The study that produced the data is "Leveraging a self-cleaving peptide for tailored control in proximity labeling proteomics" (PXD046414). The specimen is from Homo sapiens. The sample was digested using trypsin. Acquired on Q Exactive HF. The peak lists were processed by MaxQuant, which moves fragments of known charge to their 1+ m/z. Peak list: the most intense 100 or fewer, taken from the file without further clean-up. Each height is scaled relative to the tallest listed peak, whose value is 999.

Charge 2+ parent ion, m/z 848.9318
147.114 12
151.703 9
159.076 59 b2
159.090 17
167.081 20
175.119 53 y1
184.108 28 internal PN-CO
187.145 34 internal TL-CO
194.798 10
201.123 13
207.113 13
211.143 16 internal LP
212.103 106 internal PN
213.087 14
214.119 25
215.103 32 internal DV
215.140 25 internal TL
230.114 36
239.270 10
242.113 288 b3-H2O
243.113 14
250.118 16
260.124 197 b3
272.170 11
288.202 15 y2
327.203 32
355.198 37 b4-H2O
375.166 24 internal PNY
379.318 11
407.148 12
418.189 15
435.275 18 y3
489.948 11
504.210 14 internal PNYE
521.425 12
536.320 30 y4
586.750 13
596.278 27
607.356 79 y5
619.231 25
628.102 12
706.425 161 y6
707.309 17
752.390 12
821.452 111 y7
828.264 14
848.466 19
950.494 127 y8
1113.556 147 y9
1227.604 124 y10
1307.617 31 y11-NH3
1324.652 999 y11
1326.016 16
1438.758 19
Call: SATLPNYEDVATFLR
Est. probability: 99%
Theoretical neutral mass: 1695.8468 Da; Precursor mass error: +1.3 ppm; Share of listed intensity explained: 85%; Protein match: U5 small nuclear ribonucleoprotein 200 kDa helicase (SNRNP200, O75643); Position in protein: 652-666; Organism: Homo sapiens; Precursor neutral mass: 1695.849 Da; Order not shown by the fragments: S1-A2